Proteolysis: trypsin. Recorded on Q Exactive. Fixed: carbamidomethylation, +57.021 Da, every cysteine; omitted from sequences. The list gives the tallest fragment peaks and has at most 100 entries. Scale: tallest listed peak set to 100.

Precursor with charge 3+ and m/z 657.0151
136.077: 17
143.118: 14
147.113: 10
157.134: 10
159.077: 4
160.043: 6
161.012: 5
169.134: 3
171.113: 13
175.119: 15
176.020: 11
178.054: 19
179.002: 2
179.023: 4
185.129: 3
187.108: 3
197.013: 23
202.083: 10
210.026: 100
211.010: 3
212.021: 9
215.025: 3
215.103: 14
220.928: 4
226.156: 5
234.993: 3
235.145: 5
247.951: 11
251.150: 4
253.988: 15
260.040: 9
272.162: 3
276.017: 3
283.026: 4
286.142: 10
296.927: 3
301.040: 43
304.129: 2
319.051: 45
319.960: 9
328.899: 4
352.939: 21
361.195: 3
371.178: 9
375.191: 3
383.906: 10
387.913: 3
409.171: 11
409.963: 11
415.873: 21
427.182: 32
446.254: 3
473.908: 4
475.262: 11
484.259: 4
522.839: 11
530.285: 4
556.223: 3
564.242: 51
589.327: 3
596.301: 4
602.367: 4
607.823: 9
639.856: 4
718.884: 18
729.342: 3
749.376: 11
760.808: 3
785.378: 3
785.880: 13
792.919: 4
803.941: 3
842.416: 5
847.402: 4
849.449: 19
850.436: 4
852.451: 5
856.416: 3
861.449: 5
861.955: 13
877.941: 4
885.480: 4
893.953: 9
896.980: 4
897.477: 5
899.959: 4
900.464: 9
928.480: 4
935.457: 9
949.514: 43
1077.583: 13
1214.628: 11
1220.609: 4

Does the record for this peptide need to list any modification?
No modification to report.

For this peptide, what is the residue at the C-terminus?
Arginine, symbol R.

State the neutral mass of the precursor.
From (m/z − 1.00728) × 3 we get 1968.023 Da.

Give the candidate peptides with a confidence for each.
LGTPCLIHQPSYSLINR
Reliability: 0.99
Alternative assignments: none

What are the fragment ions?
136.077	immonium Y
143.118	a2
171.113	b2
175.119	y1
272.162	b3
475.262	y8 2+
530.285	y9-H2O 2+
602.367	y5
607.823	y10 2+
849.449	y14 2+
852.451	y7
899.959	y15 2+
928.480	y16 2+
949.514	y8
1077.583	y9
1214.628	y10

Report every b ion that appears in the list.
b2 and b3.

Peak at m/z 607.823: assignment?
m/z 607.823 is labelled y10 2+, which refers to the last 10 residues (HQPSYSLINR), charge 2+.